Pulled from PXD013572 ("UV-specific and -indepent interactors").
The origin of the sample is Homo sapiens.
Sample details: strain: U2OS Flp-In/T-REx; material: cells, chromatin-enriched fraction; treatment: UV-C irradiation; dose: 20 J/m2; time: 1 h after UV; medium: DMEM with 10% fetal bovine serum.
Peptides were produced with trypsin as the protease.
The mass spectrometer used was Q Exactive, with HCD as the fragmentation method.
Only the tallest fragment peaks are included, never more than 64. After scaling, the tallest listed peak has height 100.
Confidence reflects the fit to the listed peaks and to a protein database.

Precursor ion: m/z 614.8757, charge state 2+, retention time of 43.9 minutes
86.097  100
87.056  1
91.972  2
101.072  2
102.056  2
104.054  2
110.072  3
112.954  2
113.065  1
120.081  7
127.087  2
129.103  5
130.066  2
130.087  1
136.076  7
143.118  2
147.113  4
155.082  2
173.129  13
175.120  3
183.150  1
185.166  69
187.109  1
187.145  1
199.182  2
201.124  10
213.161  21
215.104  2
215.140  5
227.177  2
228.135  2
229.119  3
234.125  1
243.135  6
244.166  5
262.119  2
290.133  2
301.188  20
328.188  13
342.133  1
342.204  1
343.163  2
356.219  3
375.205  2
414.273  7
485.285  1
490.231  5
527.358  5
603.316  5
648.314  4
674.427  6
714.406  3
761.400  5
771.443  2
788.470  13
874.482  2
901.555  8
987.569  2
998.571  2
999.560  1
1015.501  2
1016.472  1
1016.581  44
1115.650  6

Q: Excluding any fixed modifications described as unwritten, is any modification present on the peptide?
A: No, there is none to report.

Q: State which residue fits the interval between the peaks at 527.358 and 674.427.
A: Peak-to-peak difference 147.069; matches phenylalanine (F), residue mass 147.068.

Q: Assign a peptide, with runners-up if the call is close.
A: IVDLNFLIGPK, 99%

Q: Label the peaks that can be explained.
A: 86.097 imm L/I, 87.056 imm N, 120.081 imm F, 127.087 internal GP-CO, 129.103 y1-H2O, 130.087 y1-NH3, 147.113 y1, 155.082 internal GP, 185.166 a2, 187.109 internal VD-CO, 199.182 internal LI-CO, 201.124 internal DL-CO, 213.161 b2, 215.104 internal VD, 227.177 internal LI, 228.135 internal LN, 229.119 internal DL, 234.125 internal NF-CO, 244.166 y2, 262.119 internal NF, 301.188 y3, 328.188 b3, 343.163 internal DLN, 375.205 internal LNF, 414.273 y4, 490.231 internal DLNF, 527.358 y5, 674.427 y6, 771.443 y7-NH3, 788.470 y7, 901.555 y8, 998.571 y9-H2O, 999.560 y9-NH3, 1016.581 y9, 1115.650 y10

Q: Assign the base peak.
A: The peak at m/z 86.097 comes from imm L/I, that is, the immonium ion of leucine or isoleucine.

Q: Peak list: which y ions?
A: y1, y2, y3, y4, y5, y6, y7, y8, y9 and y10.

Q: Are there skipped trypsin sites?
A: No.